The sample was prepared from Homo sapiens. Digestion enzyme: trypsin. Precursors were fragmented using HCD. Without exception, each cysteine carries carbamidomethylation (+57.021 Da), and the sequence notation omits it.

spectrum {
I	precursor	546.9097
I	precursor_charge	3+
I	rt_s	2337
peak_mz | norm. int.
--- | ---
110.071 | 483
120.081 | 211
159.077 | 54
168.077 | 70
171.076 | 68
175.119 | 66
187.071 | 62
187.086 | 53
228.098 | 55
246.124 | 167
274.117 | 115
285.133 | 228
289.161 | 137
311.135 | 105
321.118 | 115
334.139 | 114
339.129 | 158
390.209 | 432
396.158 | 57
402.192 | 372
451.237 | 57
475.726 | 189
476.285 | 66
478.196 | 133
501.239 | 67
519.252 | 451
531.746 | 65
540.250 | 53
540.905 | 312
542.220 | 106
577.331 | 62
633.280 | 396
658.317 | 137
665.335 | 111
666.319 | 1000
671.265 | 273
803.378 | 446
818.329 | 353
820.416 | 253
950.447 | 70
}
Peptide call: QGSTGEEFHFQ[Deamidated]TGGR
Match confidence: high
Modifications: deamidation on Q11
Chemical formula: C69H99N21O26
Precursor mass error: +0.2 ppm
Matched intensity: 77%
Backbone bonds with an ion: 9 of 14
Source protein: Fibroblast growth factor-binding protein 2 (FGFBP2, Q9BYJ0)
Peaks accounted for:
immonium H 110.071
immonium F 120.081
int. TG 159.077
b(2)-H2O 168.077
y(1) 175.119
int. GE 187.071
int. FH 285.133
y(3) 289.161
y(4) 390.209
y(7)++ 402.192
y(8)++ 475.726
b(9)-H2O++ 478.196
y(5)-H2O 501.239
y(5) 519.252
y(9)++ 540.250
p-H2O+++ 540.905
b(6)-H2O 542.220
y(11)++ 633.280
y(6) 666.319
b(7)-H2O 671.265
y(7) 803.378
b(8)-H2O 818.329
y(8) 950.447